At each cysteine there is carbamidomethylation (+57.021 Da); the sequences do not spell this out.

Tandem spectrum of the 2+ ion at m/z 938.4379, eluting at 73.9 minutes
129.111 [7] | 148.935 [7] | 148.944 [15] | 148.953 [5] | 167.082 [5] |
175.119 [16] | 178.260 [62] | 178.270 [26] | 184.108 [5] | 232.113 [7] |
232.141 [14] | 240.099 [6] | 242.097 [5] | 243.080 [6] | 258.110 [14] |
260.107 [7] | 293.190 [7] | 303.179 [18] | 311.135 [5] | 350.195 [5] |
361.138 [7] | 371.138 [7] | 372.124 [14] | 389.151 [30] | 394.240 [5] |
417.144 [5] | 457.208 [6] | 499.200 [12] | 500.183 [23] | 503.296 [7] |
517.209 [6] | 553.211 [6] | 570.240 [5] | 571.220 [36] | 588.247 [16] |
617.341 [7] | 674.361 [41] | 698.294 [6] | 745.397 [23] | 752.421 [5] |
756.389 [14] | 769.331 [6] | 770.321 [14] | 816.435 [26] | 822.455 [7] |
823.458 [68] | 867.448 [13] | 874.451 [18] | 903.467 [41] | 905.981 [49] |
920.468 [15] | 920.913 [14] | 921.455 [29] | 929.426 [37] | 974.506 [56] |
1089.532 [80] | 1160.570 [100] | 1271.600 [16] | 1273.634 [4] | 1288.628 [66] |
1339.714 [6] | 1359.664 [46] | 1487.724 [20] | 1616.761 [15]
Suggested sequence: QMEQAQADASAAGNSLAGR
Estimated confidence: 99%
Calculated monoisotopic mass: 1874.8541 Da; Intensity explained: 68%; Bonds covered: 16 of 18; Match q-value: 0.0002; Protein's organism: Rhizobium etli; Neutral mass: 1874.861 Da
Labelled peaks:
y1: 175.12
a2: 232.11
y2: 232.14
internal EQ-H2O: 240.10
b2-H2O: 242.10
b2-NH3: 243.08
internal EQ: 258.11
b2: 260.11
y3: 303.18
b3-H2O: 371.14
b3-NH3: 372.12
b3: 389.15
internal EQAQ: 457.21
b4-H2O: 499.20
b4-NH3: 500.18
y5: 503.30
b4: 517.21
b5-H2O: 570.24
b5-NH3: 571.22
b5: 588.25
y6: 617.34
y7: 674.36
b6-H2O: 698.29
y8: 745.40
b7-H2O: 769.33
b7-NH3: 770.32
y9: 816.44
y10: 903.47
precursor-H2O²⁺: 929.43
y11: 974.51
y12: 1089.53
y13: 1160.57
y14-NH3: 1271.60
y14: 1288.63
y15: 1359.66
y16: 1487.72
y17: 1616.76

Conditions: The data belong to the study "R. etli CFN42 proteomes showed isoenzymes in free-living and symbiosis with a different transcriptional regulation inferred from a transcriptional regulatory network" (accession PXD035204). Source species: Rhizobium etli CFN 42. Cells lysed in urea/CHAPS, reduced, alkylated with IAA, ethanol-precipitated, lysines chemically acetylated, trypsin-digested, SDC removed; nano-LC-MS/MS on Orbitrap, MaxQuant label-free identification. Recorded for this sample: strain: CFN42; material: bacteroids from root nodules; setting: symbiosis with Phaseolus vulgaris; time: 18 days post-inoculation. The protein sample was treated with trypsin for digestion. Acquired on LTQ with HCD.